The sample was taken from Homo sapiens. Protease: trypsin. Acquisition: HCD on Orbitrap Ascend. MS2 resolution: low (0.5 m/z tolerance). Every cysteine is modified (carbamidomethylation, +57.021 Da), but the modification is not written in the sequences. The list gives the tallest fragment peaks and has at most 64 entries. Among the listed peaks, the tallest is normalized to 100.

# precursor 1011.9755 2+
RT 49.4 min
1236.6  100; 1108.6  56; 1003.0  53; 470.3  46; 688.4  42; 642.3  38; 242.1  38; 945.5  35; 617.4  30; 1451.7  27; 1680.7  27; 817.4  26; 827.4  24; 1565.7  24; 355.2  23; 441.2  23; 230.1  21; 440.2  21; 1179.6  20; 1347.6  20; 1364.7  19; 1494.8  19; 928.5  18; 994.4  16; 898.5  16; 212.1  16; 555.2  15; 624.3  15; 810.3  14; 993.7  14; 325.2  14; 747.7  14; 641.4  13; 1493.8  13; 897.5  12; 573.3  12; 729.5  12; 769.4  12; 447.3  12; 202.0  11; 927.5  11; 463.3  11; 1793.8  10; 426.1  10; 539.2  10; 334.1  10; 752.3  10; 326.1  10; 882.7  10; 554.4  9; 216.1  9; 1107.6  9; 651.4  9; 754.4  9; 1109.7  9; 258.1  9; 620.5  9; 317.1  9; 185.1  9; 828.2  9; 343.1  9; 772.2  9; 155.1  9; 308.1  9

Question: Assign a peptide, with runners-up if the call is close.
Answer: QTIDNSQGAYQEAFDISK[+8.0142]
Estimated confidence: 0.99

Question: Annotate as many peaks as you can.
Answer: y(11) at 1236.6 | y(9) at 1108.6 | parent-H2O^2+ at 1003.0 | y(4) at 470.3 | y(6) at 688.4 | b(6)-NH3 at 642.3 | y(2) at 242.1 | y(8) at 945.5 | y(5) at 617.4 | y(13) at 1451.7 | y(15) at 1680.7 | y(7) at 817.4 | b(8)-NH3 at 827.4 | y(14) at 1565.7 | y(3) at 355.2 | b(4)-NH3 at 441.2 | b(2) at 230.1 | b(4)-H2O at 440.2 | y(10) at 1179.6 | y(12)-NH3 at 1347.6 | y(12) at 1364.7 | y(8)-NH3 at 928.5 | b(2)-H2O at 212.1 | b(5)-NH3 at 555.2 | b(3)-H2O at 325.2 | b(6)-H2O at 641.4 | y(16)^2+ or b(9)-H2O at 897.5 | b(7)-H2O at 769.4 | y(8)-H2O at 927.5 | y(16) at 1793.8 | y(9) 13C at 1109.7 | b(8)-NH3 13C at 828.2 | b(3) at 343.1 | y(1) at 155.1

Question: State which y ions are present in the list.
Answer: y1, y2, y3, y4, y5, y6, y7, y8, y9, y10, y11, y12, y13, y14, y15 and y16.